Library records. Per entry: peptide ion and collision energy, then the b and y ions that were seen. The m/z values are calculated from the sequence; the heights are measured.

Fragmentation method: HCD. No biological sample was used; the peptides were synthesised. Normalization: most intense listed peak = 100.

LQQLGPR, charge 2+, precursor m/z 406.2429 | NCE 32
175.119 21 y1
242.150 26 b2
272.172 9 y2
329.193 43 y3
370.208 5 b3
442.277 41 y4
570.336 100 y5
698.394 26 y6

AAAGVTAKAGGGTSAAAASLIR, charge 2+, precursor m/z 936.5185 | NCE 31
143.081 3 b2
175.119 11 y1
214.119 3 b3
271.140 24 b4
370.208 17 b5
471.256 18 b6
488.319 5 y4
542.293 15 b7
559.356 4 y5
630.393 7 y6
665.875 24 y15++
670.388 10 b8
701.394 12 y16++
741.425 34 b9
751.918 23 y17++
772.468 4 y8
798.447 8 b10
801.452 5 y18++
829.963 9 y19++
855.468 2 b11
859.500 9 y9
865.481 12 y20++
960.547 4 y10
1017.569 10 y11
1074.590 16 y12
1131.612 83 y13
1171.607 3 b15
1202.649 100 y14
1313.681 3 b17
1330.744 36 y15
1384.718 2 b18
1401.781 23 y16
1502.828 27 y17

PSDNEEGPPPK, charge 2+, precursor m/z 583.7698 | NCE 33
147.113 4 y1
185.092 31 b2
244.166 34 y2
300.119 11 b3
341.218 24 y3
414.162 9 b4
438.271 24 y4
495.293 34 y5
543.205 4 b5
624.335 21 y6
729.269 15 b7
753.378 9 y7
826.321 3 b8
867.421 16 y8
982.448 58 y9
1069.480 100 y10

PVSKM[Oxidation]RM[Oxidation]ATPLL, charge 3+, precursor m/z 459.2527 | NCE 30
132.102 100 y1
197.128 25 b2
245.186 6 y2
284.160 5 b3
342.239 5 y3
467.236 5 b8++
517.760 84 b9++
566.286 21 b10++
590.315 6 y10++
622.828 37 b11++
1034.512 2 b9

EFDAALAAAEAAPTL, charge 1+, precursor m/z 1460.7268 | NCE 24
330.202 8 y3
401.239 2 y4
534.219 4 b5
647.304 10 b6
672.356 4 y7
718.341 23 b7
743.393 4 y8
789.378 43 b8
814.430 4 y9
860.415 48 b9
927.515 2 y10
989.457 56 b10
1060.495 95 b11
1131.532 100 b12
1228.584 1 b13
1329.632 2 b14

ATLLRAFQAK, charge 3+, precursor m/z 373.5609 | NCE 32
147.113 100 y1
173.092 38 b2
218.150 58 y2
346.208 6 y3
360.711 9 y6++
417.253 71 y7++
473.795 93 y8++
486.785 1 b9++
493.277 5 y4
524.319 47 y9++
555.361 6 b5
564.314 11 y5
720.415 14 y6
833.499 23 y7
901.525 12 b8
946.583 3 y8